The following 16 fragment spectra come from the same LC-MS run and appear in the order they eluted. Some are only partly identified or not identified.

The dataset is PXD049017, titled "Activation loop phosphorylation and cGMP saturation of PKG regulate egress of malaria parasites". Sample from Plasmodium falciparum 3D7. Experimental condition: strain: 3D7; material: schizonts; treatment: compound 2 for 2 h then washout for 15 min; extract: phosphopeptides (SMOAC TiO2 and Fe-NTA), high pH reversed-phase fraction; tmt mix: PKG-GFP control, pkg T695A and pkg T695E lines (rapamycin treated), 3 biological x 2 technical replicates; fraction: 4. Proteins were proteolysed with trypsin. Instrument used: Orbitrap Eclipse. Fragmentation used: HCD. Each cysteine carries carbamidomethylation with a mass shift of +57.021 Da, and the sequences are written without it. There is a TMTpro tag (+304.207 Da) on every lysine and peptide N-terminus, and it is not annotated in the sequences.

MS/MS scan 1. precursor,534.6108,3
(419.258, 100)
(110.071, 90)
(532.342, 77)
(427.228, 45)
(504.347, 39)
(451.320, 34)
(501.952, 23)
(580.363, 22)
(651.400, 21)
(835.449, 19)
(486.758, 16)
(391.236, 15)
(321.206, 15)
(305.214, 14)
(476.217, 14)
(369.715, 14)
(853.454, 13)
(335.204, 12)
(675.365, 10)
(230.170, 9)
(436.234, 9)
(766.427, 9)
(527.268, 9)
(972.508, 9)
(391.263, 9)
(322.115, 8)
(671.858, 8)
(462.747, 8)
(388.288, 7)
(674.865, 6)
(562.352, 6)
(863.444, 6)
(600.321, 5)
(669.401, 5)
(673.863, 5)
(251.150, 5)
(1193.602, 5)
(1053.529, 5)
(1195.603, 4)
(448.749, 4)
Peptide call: NIHS(ph)DAEK
Match confidence: 99%
Fragment annotation:
- 110.071: imm(H)
- 251.150: int(IH)
- 305.214: whole tag
- 335.204: b3 2+
- 369.715: b4-H3PO4 2+
- 391.263: a1
- 419.258: b1
- 427.228: b5-H3PO4 2+
- 451.320: y1
- 462.747: b6-H3PO4 2+
- 476.217: b5 2+
- 486.758: y6-H3PO4 2+
- 501.952: prec-H3PO4 3+
- 504.347: a2
- 527.268: b7-H3PO4 2+
- 532.342: b2
- 562.352: y2-H2O
- 580.363: y2
- 651.400: y3
- 669.401: b3
- 766.427: y4
- 835.449: y5-H3PO4
- 853.454: b5-H3PO4
- 972.508: y6-H3PO4
- 1053.529: b7-H3PO4

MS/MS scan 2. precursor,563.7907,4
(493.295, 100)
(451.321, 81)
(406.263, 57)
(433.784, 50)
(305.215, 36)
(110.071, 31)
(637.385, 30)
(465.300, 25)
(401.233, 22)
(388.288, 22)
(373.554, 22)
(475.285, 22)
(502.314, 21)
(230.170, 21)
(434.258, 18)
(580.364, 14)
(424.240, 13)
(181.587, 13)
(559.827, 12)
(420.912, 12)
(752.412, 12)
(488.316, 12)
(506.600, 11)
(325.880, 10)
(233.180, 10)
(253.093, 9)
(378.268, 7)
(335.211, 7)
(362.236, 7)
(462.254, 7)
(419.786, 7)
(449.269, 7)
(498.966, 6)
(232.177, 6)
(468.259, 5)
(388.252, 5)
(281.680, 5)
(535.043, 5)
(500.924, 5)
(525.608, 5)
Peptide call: EKHDTS(ph)NDGEK
Match confidence: 65%
Not ruled out: EKHDT(ph)SNDGEK - 35%
The site of the modification is ambiguous.
Fragment annotation (first sequence):
- 110.071: imm(H)
- 253.093: int(HD)
- 281.680: y2-H2O 2+
- 305.215: whole tag
- 335.211: b3 3+
- 373.554: b4 3+
- 406.263: a1
- 433.784: b2 2+
- 434.258: b1
- 451.321: y1
- 502.314: b3 2+
- 559.827: b4 2+
- 580.364: y2
- 637.385: y3
- 752.412: y4

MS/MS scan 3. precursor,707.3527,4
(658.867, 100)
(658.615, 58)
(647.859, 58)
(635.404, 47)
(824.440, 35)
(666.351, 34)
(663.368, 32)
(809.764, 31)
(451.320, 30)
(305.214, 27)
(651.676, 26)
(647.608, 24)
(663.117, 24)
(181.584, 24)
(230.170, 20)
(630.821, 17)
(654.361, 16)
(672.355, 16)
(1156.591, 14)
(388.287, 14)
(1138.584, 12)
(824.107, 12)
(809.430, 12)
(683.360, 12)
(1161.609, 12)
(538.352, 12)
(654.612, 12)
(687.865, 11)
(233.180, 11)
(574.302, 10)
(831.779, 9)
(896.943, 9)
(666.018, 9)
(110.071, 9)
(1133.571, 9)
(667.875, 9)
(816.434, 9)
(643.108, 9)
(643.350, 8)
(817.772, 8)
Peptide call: NRTNQNNNITS(ph)RNIS(ph)PSK
Match confidence: 35%
Not ruled out: NRTNQNNNIT(ph)SRNIS(ph)PSK - 15%
The site of the modification is ambiguous.
Fragment annotation (first sequence):
- 305.214: whole tag
- 451.320: y1
- 538.352: y2
- 630.821: b8 2+
- 635.404: y3

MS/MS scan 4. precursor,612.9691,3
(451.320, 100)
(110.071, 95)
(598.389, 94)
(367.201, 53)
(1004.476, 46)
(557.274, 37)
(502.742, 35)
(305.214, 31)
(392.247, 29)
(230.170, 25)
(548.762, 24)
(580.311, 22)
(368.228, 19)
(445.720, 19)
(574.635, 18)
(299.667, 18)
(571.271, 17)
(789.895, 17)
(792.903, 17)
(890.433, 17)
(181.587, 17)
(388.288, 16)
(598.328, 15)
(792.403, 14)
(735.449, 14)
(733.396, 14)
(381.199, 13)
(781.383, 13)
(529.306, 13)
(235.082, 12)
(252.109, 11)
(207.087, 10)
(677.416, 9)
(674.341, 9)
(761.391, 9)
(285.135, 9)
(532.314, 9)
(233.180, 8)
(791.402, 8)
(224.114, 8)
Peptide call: SHS(ph)YENHFK
Match confidence: 99%
Fragment annotation:
- 110.071: imm(H)
- 224.114: int(NH-CO)
- 252.109: int(NH)
- 285.135: int(HF)
- 299.667: b3-H3PO4 2+
- 305.214: whole tag
- 368.228: y3 2+
- 381.199: b4-H3PO4 2+
- 392.247: b1
- 445.720: b5-H3PO4 2+
- 451.320: y1
- 502.742: b6-H3PO4 2+
- 529.306: b2
- 571.271: b7-H3PO4 2+
- 580.311: prec-H3PO4 3+
- 598.328: b3-H3PO4
- 598.389: y2
- 674.341: y8-H3PO4 2+
- 735.449: y3
- 761.391: b4-H3PO4
- 890.433: b5-H3PO4
- 1004.476: b6-H3PO4

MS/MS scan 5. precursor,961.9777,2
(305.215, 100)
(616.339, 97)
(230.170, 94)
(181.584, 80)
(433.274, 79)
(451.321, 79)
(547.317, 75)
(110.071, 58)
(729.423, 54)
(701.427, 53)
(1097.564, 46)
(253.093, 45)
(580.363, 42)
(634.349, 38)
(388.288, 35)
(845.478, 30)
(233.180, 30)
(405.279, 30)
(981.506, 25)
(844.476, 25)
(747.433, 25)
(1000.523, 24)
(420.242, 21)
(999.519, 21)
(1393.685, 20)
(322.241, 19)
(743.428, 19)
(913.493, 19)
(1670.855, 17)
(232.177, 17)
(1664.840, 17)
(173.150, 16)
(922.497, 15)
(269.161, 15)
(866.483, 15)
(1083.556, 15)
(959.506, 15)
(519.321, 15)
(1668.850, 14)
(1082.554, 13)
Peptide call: QNSIHDT(ph)YEK
Match confidence: 55%
Not ruled out: QNS(ph)IHDTYEK - 40%
The site of the modification is ambiguous.
Fragment annotation (first sequence):
- 110.071: imm(H)
- 253.093: int(HD)
- 305.215: whole tag
- 405.279: a1
- 433.274: b1
- 451.321: y1
- 519.321: a2
- 547.317: b2
- 580.363: y2
- 616.339: b3-H2O
- 634.349: b3
- 729.423: b4-H2O
- 743.428: y3
- 747.433: b4
- 866.483: b5-H2O
- 981.506: b6-H2O
- 999.519: b6
- 1000.523: b6 isotope
- 1082.554: b7-H3PO4
- 1083.556: b7-H3PO4 isotope

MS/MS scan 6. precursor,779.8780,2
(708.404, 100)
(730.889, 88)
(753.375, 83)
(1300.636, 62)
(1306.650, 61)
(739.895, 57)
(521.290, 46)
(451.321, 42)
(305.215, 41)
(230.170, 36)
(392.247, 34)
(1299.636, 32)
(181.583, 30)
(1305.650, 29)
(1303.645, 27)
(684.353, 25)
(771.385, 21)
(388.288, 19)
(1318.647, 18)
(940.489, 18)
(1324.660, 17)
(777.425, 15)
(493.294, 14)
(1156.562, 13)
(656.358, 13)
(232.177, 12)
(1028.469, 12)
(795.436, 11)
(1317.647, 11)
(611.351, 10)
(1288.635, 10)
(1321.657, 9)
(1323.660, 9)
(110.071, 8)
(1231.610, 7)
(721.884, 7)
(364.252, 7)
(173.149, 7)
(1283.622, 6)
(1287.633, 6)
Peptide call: SEYS(ph)PCK
Match confidence: 99%
Fragment annotation:
- 305.215: whole tag
- 364.252: a1
- 392.247: b1
- 451.321: y1
- 493.294: a2
- 521.290: b2
- 611.351: y2
- 656.358: a3
- 684.353: b3
- 708.404: y3
- 730.889: prec-H3PO4 2+
- 753.375: b4-H3PO4
- 777.425: y4-H3PO4
- 940.489: y5-H3PO4

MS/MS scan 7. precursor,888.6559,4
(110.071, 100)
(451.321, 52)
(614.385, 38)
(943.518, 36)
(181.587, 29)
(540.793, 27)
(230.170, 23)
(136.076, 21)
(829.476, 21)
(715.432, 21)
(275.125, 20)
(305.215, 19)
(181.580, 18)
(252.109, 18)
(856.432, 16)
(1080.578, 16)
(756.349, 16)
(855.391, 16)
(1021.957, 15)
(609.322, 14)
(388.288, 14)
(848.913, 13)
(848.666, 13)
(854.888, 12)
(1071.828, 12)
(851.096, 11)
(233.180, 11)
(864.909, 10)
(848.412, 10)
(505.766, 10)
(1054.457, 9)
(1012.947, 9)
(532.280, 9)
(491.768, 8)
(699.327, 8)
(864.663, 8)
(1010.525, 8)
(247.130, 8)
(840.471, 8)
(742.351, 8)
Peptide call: REYQETCGS(ph)NM(ox)NYSTIHHNNTYK
Match confidence: 65%
Not ruled out: REYQET(ph)CGSNM(ox)NYSTIHHNNTYK - 20%
The site of the modification is ambiguous.
Fragment annotation (first sequence):
- 110.071: imm(H)
- 136.076: imm(Y)
- 247.130: int(HH-CO)
- 252.109: int(HN)
- 275.125: int(HH)
- 305.215: whole tag
- 451.321: y1
- 505.766: b5 2+
- 532.280: y6-NH3 2+
- 540.793: y6 2+
- 609.322: y7 2+
- 614.385: y2
- 699.327: b9-H3PO4 2+
- 715.432: y3
- 756.349: b10-H3PO4 2+
- 829.476: y4
- 943.518: y5
- 1010.525: b5
- 1080.578: y6

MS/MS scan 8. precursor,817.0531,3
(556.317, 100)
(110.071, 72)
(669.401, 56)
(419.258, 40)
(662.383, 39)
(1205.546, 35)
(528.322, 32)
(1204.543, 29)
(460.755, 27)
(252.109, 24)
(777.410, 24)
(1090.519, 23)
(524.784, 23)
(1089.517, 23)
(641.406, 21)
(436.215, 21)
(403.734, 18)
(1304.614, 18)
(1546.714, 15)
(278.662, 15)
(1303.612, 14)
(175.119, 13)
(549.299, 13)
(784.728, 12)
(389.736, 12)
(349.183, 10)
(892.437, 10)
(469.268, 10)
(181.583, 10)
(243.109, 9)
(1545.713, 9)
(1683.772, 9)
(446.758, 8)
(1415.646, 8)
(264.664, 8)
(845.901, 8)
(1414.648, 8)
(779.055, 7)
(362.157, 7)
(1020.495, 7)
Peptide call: NHIHNQVDS(ph)QDDLLSSSR
Match confidence: 99%
Fragment annotation:
- 110.071: imm(H)
- 175.119: y1
- 243.109: int(NQ)
- 252.109: int(HN)
- 278.662: b2 2+
- 349.183: y3
- 403.734: b4 2+
- 419.258: b1
- 436.215: y4
- 460.755: b5 2+
- 524.784: b6 2+
- 528.322: a2
- 549.299: y5
- 556.317: b2
- 641.406: a3
- 662.383: y6
- 669.401: b3
- 777.410: y7
- 892.437: y8
- 1020.495: y9
- 1089.517: y10-H3PO4
- 1090.519: y10-H3PO4 isotope
- 1204.543: y11-H3PO4
- 1205.546: y11-H3PO4 isotope
- 1303.612: y12-H3PO4
- 1304.614: y12-H3PO4 isotope
- 1545.713: y14-H3PO4
- 1546.714: y14-H3PO4 isotope

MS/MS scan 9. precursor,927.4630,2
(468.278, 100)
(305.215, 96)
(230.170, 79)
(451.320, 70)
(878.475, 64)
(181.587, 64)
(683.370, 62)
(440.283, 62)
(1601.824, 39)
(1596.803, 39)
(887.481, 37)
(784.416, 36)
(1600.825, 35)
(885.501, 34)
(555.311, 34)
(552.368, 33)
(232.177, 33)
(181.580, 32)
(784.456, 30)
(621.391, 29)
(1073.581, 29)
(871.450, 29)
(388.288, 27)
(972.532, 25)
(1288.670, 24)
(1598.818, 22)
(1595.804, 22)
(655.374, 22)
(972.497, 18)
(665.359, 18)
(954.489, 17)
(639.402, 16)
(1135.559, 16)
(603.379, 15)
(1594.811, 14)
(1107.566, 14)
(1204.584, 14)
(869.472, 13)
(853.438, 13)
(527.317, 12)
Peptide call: YSQTSTYS(ph)TK
Match confidence: 98%
Fragment annotation:
- 305.215: whole tag
- 440.283: a1
- 451.320: y1
- 468.278: b1
- 527.317: a2
- 552.368: y2
- 555.311: b2
- 621.391: y3-H3PO4
- 655.374: a3
- 665.359: b3-H2O
- 683.370: b3
- 784.416: b4
- 784.456: y4-H3PO4
- 853.438: b5-H2O
- 871.450: b5
- 878.475: prec-H3PO4 2+
- 885.501: y5-H3PO4
- 954.489: b6-H2O
- 972.497: b6
- 972.532: y6-H3PO4
- 1073.581: y7-H3PO4
- 1107.566: a7
- 1135.559: b7
- 1204.584: b8-H3PO4
- 1288.670: y9-H3PO4

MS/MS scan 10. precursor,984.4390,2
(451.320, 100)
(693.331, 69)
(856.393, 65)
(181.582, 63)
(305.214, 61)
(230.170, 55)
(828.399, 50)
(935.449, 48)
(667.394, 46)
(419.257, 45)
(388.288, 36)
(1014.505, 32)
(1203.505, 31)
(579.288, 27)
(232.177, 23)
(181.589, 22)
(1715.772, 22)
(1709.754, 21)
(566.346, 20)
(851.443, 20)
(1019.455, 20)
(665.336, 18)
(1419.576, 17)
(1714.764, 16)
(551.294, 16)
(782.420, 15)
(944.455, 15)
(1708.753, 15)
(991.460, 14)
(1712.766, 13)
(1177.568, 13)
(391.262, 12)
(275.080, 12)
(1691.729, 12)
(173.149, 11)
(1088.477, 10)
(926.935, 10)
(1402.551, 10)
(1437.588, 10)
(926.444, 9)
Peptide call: NCNYYS(ph)DTDK
Match confidence: 99%
Fragment annotation:
- 275.080: int(CN)
- 305.214: whole tag
- 391.262: a1
- 419.257: b1
- 451.320: y1
- 551.294: a2
- 566.346: y2
- 579.288: b2
- 665.336: a3
- 667.394: y3
- 693.331: b3
- 782.420: y4
- 828.399: a4
- 851.443: y5-H3PO4
- 856.393: b4
- 935.449: prec-H3PO4 2+
- 991.460: a5
- 1014.505: y6-H3PO4
- 1019.455: b5
- 1088.477: b6-H3PO4
- 1177.568: y7-H3PO4
- 1203.505: b7-H3PO4
- 1419.576: b9-H3PO4

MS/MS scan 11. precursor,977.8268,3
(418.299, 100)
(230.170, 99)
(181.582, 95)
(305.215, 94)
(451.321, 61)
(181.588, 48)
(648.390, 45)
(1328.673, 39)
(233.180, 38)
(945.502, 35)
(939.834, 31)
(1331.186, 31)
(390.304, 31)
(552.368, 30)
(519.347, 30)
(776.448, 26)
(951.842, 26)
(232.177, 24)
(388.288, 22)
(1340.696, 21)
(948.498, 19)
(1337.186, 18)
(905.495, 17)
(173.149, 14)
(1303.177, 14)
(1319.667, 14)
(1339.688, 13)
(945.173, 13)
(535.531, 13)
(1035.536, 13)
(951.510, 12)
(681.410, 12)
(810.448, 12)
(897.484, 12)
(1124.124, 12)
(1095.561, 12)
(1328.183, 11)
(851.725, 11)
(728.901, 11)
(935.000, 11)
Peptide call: LTEQEENGTKES(ph)SEETK
Match confidence: 70%
Not ruled out: LTEQEENGT(ph)KESSEETK - 20%; LTEQEENGTKESS(ph)EETK - 5%
The site of the modification is ambiguous.
Fragment annotation (first sequence):
- 305.215: whole tag
- 390.304: a1
- 418.299: b1
- 451.321: y1
- 519.347: b2
- 552.368: y2
- 648.390: b3
- 681.410: y3
- 776.448: b4
- 810.448: y4
- 897.484: y5
- 905.495: b5
- 945.173: prec-H3PO4 3+
- 945.502: prec-H3PO4 3+ isotope

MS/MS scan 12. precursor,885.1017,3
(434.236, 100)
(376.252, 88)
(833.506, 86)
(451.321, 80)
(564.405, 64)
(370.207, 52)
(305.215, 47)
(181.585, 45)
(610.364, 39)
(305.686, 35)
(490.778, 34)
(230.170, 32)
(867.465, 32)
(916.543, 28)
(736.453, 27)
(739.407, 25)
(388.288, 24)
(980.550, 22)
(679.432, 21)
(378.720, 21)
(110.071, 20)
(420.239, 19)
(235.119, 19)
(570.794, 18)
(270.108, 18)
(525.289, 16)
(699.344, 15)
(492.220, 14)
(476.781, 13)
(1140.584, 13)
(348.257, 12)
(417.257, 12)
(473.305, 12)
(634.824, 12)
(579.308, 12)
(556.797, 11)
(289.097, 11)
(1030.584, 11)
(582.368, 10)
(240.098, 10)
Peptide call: APHEQLCQEQNT(ph)PGDLK
Match confidence: 99%
Fragment annotation:
- 110.071: imm(H)
- 235.119: int(PH)
- 270.108: int(PGD)
- 289.097: int(CQ)
- 305.215: whole tag
- 305.686: b3 2+
- 348.257: a1
- 370.207: b4 2+
- 376.252: b1
- 417.257: y5 2+
- 434.236: b5 2+
- 451.321: y1
- 473.305: b2
- 490.778: b6 2+
- 492.220: int(PHEQ)
- 564.405: y2
- 570.794: b7 2+
- 582.368: a3
- 610.364: b3
- 634.824: b8 2+
- 679.432: y3
- 699.344: b9 2+
- 736.453: y4
- 739.407: b4
- 833.506: y5
- 867.465: b5
- 916.543: y6-H3PO4
- 980.550: b6
- 1030.584: y7-H3PO4
- 1140.584: b7

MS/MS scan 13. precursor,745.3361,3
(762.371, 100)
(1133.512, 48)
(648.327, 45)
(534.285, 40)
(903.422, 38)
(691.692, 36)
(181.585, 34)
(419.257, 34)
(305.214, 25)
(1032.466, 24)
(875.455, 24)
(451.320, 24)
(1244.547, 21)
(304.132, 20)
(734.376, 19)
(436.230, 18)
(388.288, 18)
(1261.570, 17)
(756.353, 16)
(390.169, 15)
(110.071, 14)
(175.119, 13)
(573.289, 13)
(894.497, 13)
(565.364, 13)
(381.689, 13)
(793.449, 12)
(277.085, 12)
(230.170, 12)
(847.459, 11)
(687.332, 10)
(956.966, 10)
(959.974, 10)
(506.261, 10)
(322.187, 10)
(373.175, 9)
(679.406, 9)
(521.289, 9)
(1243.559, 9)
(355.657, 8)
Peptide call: NDNNLQTEFS(ph)NHNFR
Match confidence: 99%
Fragment annotation:
- 110.071: imm(H)
- 175.119: y1
- 305.214: whole tag
- 322.187: y2
- 419.257: b1
- 436.230: y3
- 534.285: b2
- 573.289: y4
- 648.327: b3
- 687.332: y5
- 734.376: a4
- 756.353: y6-H3PO4
- 762.371: b4
- 847.459: a5
- 875.455: b5
- 903.422: y7-H3PO4
- 1032.466: y8-H3PO4
- 1133.512: y9-H3PO4
- 1261.570: y10-H3PO4

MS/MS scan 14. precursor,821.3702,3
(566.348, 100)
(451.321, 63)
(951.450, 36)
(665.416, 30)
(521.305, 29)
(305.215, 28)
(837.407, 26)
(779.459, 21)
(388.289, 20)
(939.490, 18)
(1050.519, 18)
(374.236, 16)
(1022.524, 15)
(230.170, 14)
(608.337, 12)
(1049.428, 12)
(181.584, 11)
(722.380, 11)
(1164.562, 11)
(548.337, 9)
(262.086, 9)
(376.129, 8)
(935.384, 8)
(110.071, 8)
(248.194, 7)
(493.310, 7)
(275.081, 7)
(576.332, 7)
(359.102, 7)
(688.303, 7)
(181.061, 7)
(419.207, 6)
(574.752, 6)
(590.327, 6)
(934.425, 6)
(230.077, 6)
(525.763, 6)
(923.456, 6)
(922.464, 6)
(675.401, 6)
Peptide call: S(ph)FSNDNVNNM(ox)CNVDK
Match confidence: 98%
Fragment annotation:
- 230.077: int(ND)
- 262.086: int(NM(ox))
- 275.081: int(CN)
- 305.215: whole tag
- 376.129: int(NNM(ox))
- 451.321: y1
- 521.305: b2-H3PO4
- 548.337: y2-H2O
- 566.348: y2
- 608.337: b3-H3PO4
- 665.416: y3
- 688.303: b3-H2O
- 722.380: b4-H3PO4
- 779.459: y4
- 837.407: b5-H3PO4
- 922.464: y5-NH3
- 935.384: b5
- 939.490: y5
- 951.450: b6-H3PO4
- 1022.524: y6-CH4SO
- 1049.428: b6
- 1050.519: b7-H3PO4
- 1164.562: b8-H3PO4

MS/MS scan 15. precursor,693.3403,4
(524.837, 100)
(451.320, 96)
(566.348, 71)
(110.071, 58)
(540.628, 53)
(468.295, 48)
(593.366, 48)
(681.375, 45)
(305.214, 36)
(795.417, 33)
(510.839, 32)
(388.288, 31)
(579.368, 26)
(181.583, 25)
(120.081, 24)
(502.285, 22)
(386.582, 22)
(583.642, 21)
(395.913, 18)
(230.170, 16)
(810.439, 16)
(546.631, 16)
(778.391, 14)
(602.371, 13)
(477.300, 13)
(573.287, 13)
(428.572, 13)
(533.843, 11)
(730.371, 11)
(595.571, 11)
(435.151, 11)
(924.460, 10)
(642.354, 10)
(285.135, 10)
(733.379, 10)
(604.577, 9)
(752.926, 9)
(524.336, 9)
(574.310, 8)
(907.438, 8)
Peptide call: KES(ph)IHFGDDEENDDK
Match confidence: 99%
Fragment annotation:
- 110.071: imm(H)
- 120.081: imm(F)
- 285.135: int(HF)
- 305.214: whole tag
- 428.572: b5 3+
- 435.151: int(FGDD)
- 451.320: y1
- 468.295: b3-H3PO4 2+
- 524.837: b4-H3PO4 2+
- 566.348: y2
- 573.287: b9 3+
- 593.366: b5-H3PO4 2+
- 642.354: b5 2+
- 681.375: y3
- 752.926: b8-H3PO4 2+
- 778.391: y4-NH3
- 795.417: y4
- 810.439: b9-H3PO4 2+
- 907.438: y5-NH3
- 924.460: y5

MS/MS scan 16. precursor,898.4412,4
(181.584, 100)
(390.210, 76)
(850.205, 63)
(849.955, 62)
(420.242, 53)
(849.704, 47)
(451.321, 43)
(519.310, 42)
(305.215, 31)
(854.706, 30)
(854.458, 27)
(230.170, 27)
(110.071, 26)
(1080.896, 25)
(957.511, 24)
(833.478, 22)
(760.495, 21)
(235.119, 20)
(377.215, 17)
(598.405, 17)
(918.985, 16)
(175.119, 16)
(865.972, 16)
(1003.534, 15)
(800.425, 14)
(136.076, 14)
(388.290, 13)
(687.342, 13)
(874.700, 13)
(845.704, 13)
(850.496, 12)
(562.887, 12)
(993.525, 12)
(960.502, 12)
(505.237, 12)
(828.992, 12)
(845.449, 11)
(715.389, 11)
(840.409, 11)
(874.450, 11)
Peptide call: DVPHVADVDRVNVDEKES(ph)IS(ph)LDGTGR
Match confidence: 90%
Fragment annotation:
- 110.071: imm(H)
- 175.119: y1
- 305.215: whole tag
- 377.215: b4 2+
- 390.210: y4
- 420.242: b1
- 505.237: y5
- 519.310: b2
- 687.342: y7-H3PO4
- 800.425: y8-H3PO4